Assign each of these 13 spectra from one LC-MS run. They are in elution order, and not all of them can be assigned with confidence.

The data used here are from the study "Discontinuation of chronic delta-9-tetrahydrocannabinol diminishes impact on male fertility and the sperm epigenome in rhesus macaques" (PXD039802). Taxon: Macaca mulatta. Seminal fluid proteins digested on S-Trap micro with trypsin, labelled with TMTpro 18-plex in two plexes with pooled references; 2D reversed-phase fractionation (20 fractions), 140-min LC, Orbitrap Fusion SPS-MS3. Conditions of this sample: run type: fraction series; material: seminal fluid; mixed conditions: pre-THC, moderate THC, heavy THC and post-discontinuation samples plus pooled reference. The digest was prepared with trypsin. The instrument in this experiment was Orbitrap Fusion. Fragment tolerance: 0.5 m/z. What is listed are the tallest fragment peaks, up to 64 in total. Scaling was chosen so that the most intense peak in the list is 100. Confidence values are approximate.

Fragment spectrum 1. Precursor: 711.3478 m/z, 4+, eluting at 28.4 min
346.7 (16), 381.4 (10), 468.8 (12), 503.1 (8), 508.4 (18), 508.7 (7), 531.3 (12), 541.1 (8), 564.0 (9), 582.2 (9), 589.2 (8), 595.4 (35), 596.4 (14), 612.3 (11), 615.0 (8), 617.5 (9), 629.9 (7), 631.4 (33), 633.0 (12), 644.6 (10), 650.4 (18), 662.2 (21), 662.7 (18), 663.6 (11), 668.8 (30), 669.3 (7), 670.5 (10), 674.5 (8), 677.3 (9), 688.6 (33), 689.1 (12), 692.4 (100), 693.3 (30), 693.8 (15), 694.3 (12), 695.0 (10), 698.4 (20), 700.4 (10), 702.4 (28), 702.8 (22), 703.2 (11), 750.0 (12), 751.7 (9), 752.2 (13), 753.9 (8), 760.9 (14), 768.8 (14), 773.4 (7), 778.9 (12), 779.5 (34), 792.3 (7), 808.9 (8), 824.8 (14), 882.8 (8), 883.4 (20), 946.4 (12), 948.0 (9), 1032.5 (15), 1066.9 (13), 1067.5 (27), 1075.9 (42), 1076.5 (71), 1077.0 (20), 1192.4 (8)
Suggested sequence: [+304.2071]-GGQDHHGTQNPSQDQGN[+0.9840]SPSGK[+304.2071]
P(correct): 65%
Runners-up: [+304.2071]-GGQDHHGTQNPSQDQGNSPSGK[+304.2071] via the M+1 peak, probability 20%; [+304.2071]-GGQDHHGTQNPSQDQ[+0.9840]GNSPSGK[+304.2071], probability 5%
Fragment ions (first sequence): 692.4 y4, 1075.9 b18^2, 595.4 y3, 779.5 y5, 631.4 b15^3, 688.6 b17^3, 693.3 y4+i, 668.8 b10^2, 508.4 y2, 1032.5 b17^2, 596.4 y3+i, 760.9 b12^2, 824.8 b13^2, 1066.9 b18-H2O^2, 946.4 b15^2, 468.8 b6^2, 674.5 y4-H2O, 753.9 y12^2, 882.8 b14^2, 808.9 y20^3

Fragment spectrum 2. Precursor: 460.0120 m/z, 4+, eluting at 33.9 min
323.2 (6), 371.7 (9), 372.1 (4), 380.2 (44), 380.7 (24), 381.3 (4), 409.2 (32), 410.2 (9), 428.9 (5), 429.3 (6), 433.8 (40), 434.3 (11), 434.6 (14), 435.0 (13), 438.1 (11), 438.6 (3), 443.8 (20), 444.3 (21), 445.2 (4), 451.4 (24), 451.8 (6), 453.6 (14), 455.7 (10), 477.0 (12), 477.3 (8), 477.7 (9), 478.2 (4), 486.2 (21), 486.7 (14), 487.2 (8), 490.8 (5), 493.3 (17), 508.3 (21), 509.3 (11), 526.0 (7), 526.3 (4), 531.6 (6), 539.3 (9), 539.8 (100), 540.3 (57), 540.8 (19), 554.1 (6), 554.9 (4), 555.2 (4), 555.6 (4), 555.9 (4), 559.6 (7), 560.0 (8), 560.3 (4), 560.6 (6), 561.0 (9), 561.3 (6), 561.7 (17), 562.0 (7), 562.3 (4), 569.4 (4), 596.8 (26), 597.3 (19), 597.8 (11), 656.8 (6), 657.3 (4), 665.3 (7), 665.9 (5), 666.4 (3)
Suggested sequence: [+304.2071]-K[+304.2071]EPDNHVYAR
P(correct): 99%
Modifications: a TMTpro tag on the N-terminus and a TMTpro tag on K1
Fragment ions: 539.8 b4^2, 380.2 y6^2, 433.8 b2^2, 409.2 y3, 596.8 b5^2, 508.3 y4, 486.2 y8^2, 455.7 prec-H2O^4, 410.2 y3+i

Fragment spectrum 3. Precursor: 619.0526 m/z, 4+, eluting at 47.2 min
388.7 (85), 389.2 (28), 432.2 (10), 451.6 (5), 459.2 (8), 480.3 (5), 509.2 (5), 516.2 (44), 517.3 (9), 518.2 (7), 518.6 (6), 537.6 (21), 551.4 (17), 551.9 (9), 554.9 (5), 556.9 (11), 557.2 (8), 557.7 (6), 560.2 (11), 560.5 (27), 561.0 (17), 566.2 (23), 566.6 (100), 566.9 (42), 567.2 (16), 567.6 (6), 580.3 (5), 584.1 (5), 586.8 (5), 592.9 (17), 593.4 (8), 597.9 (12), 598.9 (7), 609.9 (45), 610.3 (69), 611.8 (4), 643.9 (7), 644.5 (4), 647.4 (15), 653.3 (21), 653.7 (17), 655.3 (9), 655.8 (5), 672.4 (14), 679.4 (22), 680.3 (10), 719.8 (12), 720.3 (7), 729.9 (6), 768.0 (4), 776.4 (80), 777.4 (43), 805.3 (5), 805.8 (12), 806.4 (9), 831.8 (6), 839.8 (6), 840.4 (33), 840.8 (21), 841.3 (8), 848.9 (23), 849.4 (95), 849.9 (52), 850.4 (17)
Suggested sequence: [+304.2071]-HHITAIC[+57.0215]GDEN[+0.9840]GSPYGGNLR
P(correct): 95%
Modifications: a TMTpro tag on the N-terminus, carbamidomethylation on C7 and deamidation on N11
Fragment ions: 849.4 b13^2, 776.4 y7, 516.2 y5, 566.9 b13^3, 679.4 y6, 805.8 b12^2 or y15^2, 719.8 b10^2, 597.9 b8^2, 680.3 y6+i, 517.3 y5+i, 655.3 b9^2, 459.2 y4

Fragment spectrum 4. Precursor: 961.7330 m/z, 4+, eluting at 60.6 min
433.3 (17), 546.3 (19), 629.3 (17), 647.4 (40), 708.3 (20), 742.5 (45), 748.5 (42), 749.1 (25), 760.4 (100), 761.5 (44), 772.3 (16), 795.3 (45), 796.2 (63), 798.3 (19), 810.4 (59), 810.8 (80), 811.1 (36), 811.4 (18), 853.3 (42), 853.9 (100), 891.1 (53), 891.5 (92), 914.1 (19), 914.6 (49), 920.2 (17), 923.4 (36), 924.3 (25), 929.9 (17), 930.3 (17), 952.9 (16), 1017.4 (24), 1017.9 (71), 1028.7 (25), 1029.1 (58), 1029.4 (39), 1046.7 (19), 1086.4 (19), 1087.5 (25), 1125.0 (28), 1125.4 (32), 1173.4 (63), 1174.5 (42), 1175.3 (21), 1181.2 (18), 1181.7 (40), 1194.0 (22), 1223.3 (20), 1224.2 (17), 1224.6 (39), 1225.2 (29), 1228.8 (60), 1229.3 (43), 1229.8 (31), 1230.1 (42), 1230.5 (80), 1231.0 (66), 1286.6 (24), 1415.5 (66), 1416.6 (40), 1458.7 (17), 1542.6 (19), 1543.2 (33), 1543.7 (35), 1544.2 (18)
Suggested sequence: [+304.2071]-QITIPSQEQEHSQK[+304.2071]AN[+0.9840]EISYQSSSTEER
P(correct): 60%
Runners-up: [+304.2071]-QITIPSQEQEHSQ[+0.9840]K[+304.2071]ANEISYQSSSTEER, probability 20%; [+304.2071]-QITIPSQEQEHSQK[+304.2071]ANEISYQ[+0.9840]SSSTEER, probability 10%
The doubt is over which residue is modified.
Fragment ions (first sequence): 760.4 b4, 810.8 b16^3, 1017.9 y15^2, 1415.5 y12, 1173.4 y10, 796.2 y18^3, 1029.1 y24^3, 795.3 y7, 761.5 b4+i, 748.5 b14^3, 1174.5 y10+i, 1416.6 y12+i, 647.4 b3, 923.4 y8, 1543.2 y24^2, 1125.4 y17^2, 924.3 y8+i, 1286.6 y11, 1194.0 y18^2, 708.3 y6, 798.3 b11^2, 1086.4 y9, 546.3 b2, 1181.2 b26^3, 1458.7 b10, 920.2 b19^3, 433.3 b1 or y3, 629.3 b3-H2O, 772.3 b15^3

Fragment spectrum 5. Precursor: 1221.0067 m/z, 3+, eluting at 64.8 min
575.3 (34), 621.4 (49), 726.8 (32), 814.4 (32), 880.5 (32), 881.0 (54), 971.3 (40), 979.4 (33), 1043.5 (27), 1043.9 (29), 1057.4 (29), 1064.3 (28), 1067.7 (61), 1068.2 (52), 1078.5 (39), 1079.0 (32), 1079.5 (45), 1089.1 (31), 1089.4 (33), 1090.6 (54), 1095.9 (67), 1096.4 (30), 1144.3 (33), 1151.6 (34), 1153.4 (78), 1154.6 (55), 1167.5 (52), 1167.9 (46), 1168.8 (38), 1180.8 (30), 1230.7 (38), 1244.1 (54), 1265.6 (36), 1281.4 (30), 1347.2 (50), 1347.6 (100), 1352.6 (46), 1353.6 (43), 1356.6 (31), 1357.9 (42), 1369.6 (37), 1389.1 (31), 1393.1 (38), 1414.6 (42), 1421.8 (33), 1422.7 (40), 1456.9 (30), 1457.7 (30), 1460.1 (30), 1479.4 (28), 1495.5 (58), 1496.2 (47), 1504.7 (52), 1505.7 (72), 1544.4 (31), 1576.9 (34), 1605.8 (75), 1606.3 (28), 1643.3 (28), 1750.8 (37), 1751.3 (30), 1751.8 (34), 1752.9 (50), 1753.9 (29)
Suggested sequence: [+304.2071]-AQAPAASAEEPK[+304.2071]PVEAPAANSDQTVAVK[+304.2071] via the M+1 peak
P(correct): 85%
Runners-up: [+304.2071]-AQAPAASAEEPK[+304.2071]PVEAPAAN[+0.9840]SDQTVAVK[+304.2071], probability 10%
The extra dalton could be deamidation or an isotope peak.
Modifications: a TMTpro tag on the N-terminus, a TMTpro tag on K12 and a TMTpro tag on K28
Fragment ions (first sequence): 1605.8 b27^2, 1095.9 y27^3, 1167.5 y17^2, 1504.7 y12, 621.4 y3, 1078.5 b16^2, 1230.7 b10, 1265.6 y9, 575.3 b3, 1151.6 y8, 880.5 b12^2, 814.4 b6, 1356.6 b22^2, 1643.3 y27^2, 1043.5 b15^2

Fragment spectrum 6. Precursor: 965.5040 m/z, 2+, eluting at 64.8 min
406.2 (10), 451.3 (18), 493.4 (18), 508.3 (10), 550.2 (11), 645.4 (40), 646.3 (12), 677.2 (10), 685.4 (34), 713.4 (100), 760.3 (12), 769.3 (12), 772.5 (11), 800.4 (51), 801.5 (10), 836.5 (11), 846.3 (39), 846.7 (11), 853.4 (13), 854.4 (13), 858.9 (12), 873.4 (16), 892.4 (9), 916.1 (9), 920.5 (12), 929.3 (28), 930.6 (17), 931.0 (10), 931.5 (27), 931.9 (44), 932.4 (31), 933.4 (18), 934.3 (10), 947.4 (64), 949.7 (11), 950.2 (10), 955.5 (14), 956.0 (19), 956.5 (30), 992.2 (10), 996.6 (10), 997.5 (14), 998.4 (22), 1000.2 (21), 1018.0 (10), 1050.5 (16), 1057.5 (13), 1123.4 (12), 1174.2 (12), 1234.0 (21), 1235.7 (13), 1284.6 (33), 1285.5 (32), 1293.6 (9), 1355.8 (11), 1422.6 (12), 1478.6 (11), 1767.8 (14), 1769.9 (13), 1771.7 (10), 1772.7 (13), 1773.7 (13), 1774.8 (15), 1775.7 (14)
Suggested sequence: [+304.2071]-SEDC[+57.0215]FILDHGK[+304.2071] via the M+1 peak
P(correct): 90%
Modifications: a TMTpro tag on the N-terminus, carbamidomethylation on C4 and a TMTpro tag on K11
Fragment ions: 645.4 y3, 1284.6 b8, 1285.5 b8+i, 956.0 prec-H2O^2, 451.3 y1, 493.4 a2, 873.4 y5, 769.3 y10^2, 760.3 y4, 646.3 y3+i, 1478.6 b10, 508.3 y2, 1293.6 y8

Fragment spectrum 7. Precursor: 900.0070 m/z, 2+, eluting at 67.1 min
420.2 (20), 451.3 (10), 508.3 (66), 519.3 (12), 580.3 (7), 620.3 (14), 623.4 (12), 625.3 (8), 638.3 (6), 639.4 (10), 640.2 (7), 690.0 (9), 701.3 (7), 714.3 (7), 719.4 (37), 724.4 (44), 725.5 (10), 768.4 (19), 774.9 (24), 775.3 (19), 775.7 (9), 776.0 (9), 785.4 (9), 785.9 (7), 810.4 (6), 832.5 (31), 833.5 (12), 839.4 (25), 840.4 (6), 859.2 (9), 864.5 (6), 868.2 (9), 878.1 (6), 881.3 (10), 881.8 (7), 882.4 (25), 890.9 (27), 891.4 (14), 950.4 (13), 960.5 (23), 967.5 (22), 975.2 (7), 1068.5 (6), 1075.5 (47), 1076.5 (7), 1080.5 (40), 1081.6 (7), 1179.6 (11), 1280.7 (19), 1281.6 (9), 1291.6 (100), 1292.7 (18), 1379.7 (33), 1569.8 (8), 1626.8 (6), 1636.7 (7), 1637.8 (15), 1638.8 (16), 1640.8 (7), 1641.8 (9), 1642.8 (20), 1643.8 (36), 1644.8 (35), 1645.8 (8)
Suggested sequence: [+304.2071]-DVTVLQN[+0.9840]TDGK[+304.2071]
P(correct): 99%
Modifications: a TMTpro tag on the N-terminus, deamidation on N7 and a TMTpro tag on K11
Fragment ions: 1291.6 b9, 508.3 y2, 1075.5 b7, 724.4 y4, 1080.5 y7, 719.4 b4, 1379.7 y10, 832.5 b5, 890.9 prec-H2O^2, 839.4 y5, 960.5 b6, 967.5 y6, 420.2 b1, 1280.7 y9, 1292.7 b9+i, 620.3 b3, 950.4 y6-NH3, 623.4 y3, 519.3 b2, 833.5 b5+i, 1179.6 y8, 725.5 y4+i, 451.3 y1, 1281.6 y9+i, 701.3 b4-H2O, 1081.6 y7+i, 1076.5 b7+i, 840.4 y5+i

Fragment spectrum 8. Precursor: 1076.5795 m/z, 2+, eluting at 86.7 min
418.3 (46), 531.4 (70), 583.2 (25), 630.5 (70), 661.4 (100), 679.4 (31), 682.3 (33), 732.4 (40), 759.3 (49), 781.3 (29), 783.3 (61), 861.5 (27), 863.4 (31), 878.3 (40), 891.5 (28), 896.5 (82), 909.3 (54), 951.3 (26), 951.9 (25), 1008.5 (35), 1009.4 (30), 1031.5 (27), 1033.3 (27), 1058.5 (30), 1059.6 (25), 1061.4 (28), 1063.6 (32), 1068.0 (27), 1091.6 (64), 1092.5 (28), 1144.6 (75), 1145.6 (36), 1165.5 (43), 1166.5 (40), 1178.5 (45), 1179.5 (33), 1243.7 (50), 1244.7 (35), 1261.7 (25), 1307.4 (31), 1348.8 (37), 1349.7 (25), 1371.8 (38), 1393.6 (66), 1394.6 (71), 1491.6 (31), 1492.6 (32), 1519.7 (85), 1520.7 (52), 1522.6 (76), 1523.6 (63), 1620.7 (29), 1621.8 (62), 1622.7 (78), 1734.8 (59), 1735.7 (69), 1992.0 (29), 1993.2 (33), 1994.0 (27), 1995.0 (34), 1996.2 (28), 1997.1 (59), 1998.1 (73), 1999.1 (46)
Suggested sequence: [+304.2071]-LLVESQGLVQEQYEGR
P(correct): 99%
Modifications: a TMTpro tag on the N-terminus
Fragment ions: 1522.6 y13, 1144.6 b8, 1394.6 y12+i, 531.4 b2, 630.5 b3, 1735.7 y15+i, 1393.6 y12, 1523.6 y13+i, 1621.8 y14, 1734.8 y15, 909.3 y7, 1243.7 b9, 759.3 b4, 418.3 b1, 1178.5 y10, 1371.8 b10, 1145.6 b8+i, 1008.5 y8, 1244.7 b9+i, 1179.5 y10+i, 781.3 y6, 891.5 y7-H2O, 1031.5 b7

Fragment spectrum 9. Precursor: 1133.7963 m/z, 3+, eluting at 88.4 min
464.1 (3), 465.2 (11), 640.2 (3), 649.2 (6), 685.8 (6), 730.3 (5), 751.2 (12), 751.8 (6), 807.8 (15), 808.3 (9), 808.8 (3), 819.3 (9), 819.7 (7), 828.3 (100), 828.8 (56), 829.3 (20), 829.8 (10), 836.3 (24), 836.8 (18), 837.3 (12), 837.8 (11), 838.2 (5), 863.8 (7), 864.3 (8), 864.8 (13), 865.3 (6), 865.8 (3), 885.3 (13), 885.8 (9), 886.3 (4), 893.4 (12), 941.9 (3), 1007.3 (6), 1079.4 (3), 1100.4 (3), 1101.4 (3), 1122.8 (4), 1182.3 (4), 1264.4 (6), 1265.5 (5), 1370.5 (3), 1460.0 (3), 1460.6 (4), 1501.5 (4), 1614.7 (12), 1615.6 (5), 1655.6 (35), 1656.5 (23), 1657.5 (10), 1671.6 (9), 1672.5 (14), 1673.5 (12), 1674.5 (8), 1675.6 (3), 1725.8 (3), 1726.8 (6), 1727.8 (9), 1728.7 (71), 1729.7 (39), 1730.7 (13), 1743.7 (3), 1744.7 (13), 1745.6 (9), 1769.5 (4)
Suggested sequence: [+304.2071]-C[+57.0215]PPAYGQ[+0.9840]C[+57.0215]MMLNPPNYC[+57.0215]EM[+15.9949]DGQC[+57.0215]ER
P(correct): 90%
Modifications: a TMTpro tag on the N-terminus, carbamidomethylation on C1, deamidation on Q7, carbamidomethylation on C8, carbamidomethylation on C17, oxidation on M19 and carbamidomethylation on C23
Fragment ions: 1728.7 b12, 1729.7 b12+i, 836.3 y13^2, 807.8 b11^2, 864.8 b12^2, 1614.7 b11, 893.4 b5 or y14^2, 751.2 b10^2, 465.2 b1, 1671.6 y13, 649.2 y5, 1615.6 b11+i, 730.3 b4, 1501.5 b10, 1370.5 b9, 1079.4 b7, 1100.4 b16^2, 464.1 y3

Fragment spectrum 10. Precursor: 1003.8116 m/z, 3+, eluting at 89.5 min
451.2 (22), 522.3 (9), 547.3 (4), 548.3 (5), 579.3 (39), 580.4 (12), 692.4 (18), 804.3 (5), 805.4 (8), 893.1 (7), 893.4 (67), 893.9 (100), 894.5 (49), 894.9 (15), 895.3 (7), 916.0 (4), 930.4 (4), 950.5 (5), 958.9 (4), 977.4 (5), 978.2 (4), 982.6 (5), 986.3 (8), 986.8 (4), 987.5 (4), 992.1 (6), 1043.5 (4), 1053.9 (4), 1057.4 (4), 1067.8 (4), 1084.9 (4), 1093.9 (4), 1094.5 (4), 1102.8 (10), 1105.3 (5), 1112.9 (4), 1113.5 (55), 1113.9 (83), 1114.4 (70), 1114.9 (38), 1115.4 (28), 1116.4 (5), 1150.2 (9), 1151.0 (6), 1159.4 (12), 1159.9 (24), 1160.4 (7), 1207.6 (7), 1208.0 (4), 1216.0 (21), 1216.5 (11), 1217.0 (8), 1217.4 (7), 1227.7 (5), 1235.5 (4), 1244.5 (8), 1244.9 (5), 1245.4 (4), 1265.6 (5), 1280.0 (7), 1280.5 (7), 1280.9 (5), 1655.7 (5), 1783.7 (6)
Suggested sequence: [+304.2071]-LEAGEEC[+57.0215]DC[+57.0215]GTQQN[+0.9840]C[+57.0215]FLLGAK[+304.2071]
P(correct): 55%
Runners-up: [+304.2071]-LEAGEEC[+57.0215]DC[+57.0215]GTQ[+0.9840]QNC[+57.0215]FLLGAK[+304.2071], probability 30%; [+304.2071]-LEAGEEC[+57.0215]DC[+57.0215]GTQQ[+0.9840]NC[+57.0215]FLLGAK[+304.2071], probability 5%
The doubt is over which residue is modified.
Fragment ions (first sequence): 579.3 y3, 1159.9 b17^2, 451.2 y1, 1216.0 b18^2, 692.4 y4, 580.4 y3+i, 1102.8 b16^2, 522.3 y2, 805.4 y5, 1244.5 b19^2, 1280.0 b20^2, 1227.7 y8, 804.3 b5, 958.9 y14^2, 1235.5 b19-H2O^2, 547.3 b2, 1093.9 b16-H2O^2

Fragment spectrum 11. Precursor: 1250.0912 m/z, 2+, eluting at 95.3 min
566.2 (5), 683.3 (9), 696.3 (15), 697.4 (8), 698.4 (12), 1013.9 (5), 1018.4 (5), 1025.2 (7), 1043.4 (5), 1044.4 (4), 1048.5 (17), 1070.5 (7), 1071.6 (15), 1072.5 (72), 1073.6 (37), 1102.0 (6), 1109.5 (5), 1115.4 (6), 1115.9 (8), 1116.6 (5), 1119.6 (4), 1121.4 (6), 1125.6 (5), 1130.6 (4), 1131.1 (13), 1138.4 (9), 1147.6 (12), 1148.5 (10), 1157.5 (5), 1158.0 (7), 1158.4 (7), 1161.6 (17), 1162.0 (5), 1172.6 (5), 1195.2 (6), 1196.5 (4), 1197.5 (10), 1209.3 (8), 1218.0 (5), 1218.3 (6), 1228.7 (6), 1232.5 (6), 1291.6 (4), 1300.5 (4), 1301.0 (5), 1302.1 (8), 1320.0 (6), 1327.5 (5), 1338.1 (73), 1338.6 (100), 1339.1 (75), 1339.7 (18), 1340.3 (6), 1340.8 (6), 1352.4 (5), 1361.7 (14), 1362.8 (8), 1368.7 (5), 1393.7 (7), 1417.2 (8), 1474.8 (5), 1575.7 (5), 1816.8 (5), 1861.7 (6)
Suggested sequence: [+304.2071]-YGLGPQNIVDLTNEDHC[+57.0215]YS
P(correct): 85%
Runners-up: anything else, probability 15%
Modifications: a TMTpro tag on the N-terminus and carbamidomethylation on C17
Fragment ions: 1361.7 b10, 1147.6 b8, 1148.5 b8+i, 1197.5 b18^2, 1138.4 y9, 1115.9 b17^2, 1362.8 b10+i, 1025.2 y8, 1861.7 y16, 1121.4 y9-NH3, 1228.7 b9-H2O, 566.2 y4, 1474.8 b11, 1575.7 b12, 1352.4 y11, 1119.6 a8, 1130.6 b8-NH3

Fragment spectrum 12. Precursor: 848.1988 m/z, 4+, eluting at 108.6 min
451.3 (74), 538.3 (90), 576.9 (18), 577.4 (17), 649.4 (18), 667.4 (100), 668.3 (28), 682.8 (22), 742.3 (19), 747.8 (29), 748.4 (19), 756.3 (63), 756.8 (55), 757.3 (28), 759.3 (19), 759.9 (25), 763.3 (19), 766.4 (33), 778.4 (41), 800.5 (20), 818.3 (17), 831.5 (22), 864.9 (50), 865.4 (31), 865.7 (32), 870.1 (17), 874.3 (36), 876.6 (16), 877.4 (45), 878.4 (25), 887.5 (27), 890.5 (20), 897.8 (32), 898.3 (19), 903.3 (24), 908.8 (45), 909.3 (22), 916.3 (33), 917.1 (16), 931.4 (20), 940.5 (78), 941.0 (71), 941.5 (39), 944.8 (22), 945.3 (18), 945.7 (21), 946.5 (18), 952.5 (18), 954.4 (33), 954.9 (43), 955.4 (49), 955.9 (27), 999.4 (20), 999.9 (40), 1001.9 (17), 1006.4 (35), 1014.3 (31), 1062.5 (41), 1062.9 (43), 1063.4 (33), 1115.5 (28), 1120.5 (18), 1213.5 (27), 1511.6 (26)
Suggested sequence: [+304.2071]-GC[+57.0215]QLLVYPGAFN[+0.9840]LTTGPAHWELLQRSR
P(correct): 45%
Runners-up: anything else, probability 55%
Fragment ions: 940.5 y16^2, 451.3 y7^2, 999.9 b16^2, 1014.3 y17^2, 763.3 b4, 1120.5 b7-H2O, 870.1 b13^2, 876.6 b5

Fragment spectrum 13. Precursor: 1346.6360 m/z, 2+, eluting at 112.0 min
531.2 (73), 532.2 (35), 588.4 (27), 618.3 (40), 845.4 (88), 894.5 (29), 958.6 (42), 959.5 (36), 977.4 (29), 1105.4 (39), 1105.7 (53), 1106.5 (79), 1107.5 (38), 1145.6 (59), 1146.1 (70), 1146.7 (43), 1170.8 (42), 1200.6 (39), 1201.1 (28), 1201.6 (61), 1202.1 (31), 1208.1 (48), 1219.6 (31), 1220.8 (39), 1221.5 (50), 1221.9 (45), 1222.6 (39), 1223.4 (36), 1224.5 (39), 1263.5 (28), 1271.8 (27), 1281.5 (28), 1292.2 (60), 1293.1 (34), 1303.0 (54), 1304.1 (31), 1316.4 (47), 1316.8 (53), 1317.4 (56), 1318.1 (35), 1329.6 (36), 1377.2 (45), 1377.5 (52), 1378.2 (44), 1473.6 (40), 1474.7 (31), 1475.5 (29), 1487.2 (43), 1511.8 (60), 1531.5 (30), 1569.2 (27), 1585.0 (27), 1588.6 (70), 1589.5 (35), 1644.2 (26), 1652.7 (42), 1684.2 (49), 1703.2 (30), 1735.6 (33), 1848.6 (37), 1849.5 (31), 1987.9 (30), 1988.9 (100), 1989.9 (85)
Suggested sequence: [+304.2071]-SPVSGILFNDEM[+15.9949]DDFSSPSITN
P(correct): 85%
Runners-up: anything else, probability 15%
Modifications: a TMTpro tag on the N-terminus and oxidation on M12
Fragment ions: 845.4 b6, 531.2 y5, 1201.6 b9-H2O, 1105.7 b8, 958.6 b7, 1473.6 y13, 618.3 y6, 532.2 y5+i, 1219.6 b9, 1474.7 y13+i, 1987.9 b15, 588.4 b3